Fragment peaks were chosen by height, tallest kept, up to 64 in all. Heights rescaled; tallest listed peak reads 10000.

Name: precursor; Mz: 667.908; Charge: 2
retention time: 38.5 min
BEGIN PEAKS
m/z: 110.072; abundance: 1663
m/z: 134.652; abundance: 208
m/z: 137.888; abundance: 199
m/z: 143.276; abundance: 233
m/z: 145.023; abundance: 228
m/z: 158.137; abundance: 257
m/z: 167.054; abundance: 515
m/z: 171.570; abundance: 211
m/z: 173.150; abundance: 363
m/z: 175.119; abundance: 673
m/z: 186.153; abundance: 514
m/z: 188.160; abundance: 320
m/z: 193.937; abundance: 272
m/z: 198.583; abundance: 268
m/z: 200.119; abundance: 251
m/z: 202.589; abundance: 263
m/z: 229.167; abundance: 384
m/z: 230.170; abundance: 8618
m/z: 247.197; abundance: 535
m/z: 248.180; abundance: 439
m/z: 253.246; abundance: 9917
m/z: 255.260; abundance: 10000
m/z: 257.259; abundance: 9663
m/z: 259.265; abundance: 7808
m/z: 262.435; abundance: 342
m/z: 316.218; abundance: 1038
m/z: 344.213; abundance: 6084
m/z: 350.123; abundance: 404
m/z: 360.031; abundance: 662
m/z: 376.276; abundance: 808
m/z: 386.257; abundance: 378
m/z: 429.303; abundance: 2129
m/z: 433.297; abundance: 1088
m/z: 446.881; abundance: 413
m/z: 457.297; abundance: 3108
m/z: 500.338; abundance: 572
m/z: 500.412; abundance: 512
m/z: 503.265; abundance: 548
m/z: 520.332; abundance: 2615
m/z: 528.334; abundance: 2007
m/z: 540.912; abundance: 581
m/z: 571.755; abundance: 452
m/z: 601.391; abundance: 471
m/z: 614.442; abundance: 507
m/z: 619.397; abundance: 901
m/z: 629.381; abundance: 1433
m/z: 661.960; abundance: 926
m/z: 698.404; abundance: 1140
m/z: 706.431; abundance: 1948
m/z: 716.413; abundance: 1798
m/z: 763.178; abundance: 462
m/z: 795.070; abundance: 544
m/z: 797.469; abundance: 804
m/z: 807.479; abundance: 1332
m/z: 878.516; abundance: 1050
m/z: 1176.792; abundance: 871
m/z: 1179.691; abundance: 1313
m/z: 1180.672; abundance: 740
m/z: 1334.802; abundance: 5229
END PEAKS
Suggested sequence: [TMT6plex]-NIATSVSGK[TMT6plex] 0.99
Modified residues: a TMT 6/10/11-plex tag on the N-terminus and a TMT 6/10/11-plex tag on K9 | Chemical formula: C52[13C]8H105N13[15N]2O18 | Calculated mass: 1333.7971 Da | Matched intensity: 45% | Cleavages seen: 8 of 8 | Protein match: Cysteine protease rd21b (KIW84_051436, A0A9D4WK53) | Residues: 339-347 | Organism: Pisum sativum | Stretches of unproven order: none
Assignments: y1 = 376.28; y2 = 433.30; y3 = 520.33; y4 = 619.40; y5 = 706.43; y6 = 807.48; y7 = 878.52; b1 = 344.21; b2 = 457.30; b3 = 528.33; b4 = 629.38; b5 = 716.41; y4-H2O = 601.39; b5-H2O = 698.40; b6-H2O = 797.47; a1 = 316.22; a2 = 429.30; a3 = 500.34; p = 1334.80; intact tag = 230.17

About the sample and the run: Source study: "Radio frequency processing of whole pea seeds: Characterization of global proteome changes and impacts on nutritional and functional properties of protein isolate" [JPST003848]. The sample analysed here came from Lathyrus oleraceus subsp. oleraceus. Conditions of this sample: material: seed protein isolate. Proteolysis: trypsin. Acquired on Q Exactive.